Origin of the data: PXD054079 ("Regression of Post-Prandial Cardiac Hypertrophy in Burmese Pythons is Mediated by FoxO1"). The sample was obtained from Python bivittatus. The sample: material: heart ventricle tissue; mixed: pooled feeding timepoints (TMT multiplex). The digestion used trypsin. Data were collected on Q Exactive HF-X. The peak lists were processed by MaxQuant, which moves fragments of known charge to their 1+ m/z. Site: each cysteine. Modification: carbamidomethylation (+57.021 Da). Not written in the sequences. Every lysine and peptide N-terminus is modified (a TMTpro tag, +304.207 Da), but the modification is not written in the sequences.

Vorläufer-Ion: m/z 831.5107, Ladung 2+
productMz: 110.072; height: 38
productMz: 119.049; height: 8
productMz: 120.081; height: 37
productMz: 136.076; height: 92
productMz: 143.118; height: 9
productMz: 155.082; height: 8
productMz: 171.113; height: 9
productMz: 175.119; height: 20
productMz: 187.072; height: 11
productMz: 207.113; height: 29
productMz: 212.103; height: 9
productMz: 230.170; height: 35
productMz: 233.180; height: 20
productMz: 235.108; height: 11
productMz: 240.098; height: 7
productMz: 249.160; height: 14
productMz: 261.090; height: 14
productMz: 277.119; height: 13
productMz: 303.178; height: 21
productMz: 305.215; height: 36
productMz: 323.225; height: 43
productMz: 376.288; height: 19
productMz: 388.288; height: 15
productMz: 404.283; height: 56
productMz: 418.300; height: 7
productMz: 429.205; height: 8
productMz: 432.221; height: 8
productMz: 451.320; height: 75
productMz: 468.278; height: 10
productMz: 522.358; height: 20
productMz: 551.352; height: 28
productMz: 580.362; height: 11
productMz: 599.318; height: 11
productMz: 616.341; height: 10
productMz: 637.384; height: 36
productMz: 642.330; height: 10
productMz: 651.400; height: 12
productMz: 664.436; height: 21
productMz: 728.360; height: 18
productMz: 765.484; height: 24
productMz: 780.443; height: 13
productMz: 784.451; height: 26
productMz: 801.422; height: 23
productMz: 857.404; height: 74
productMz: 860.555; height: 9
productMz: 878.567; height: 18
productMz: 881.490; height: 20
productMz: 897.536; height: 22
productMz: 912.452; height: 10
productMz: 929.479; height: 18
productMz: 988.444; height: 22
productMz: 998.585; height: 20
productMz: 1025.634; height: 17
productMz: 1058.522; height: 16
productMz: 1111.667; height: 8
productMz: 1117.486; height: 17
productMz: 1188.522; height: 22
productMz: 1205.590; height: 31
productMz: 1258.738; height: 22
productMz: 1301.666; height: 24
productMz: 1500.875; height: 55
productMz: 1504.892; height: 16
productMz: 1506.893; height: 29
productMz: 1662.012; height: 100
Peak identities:
451.320: y1
580.362: y2
637.384: y3
784.451: y4
897.536: y5
998.585: y6
1111.667: y7
1258.738: y8
404.283: b1
551.352: b2
664.436: b3
765.484: b4
878.567: b5
1025.634: b6
860.555: b5-H2O
376.288: a1
1662.012: precursor
120.081: Imm-F
305.215: intact tag
Rank 1: VFLTLFGEK (confidence 0.99)
Modifications: only the fixed ones
Intensity explained: 39%
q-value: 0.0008
Residues whose order the peaks leave open: none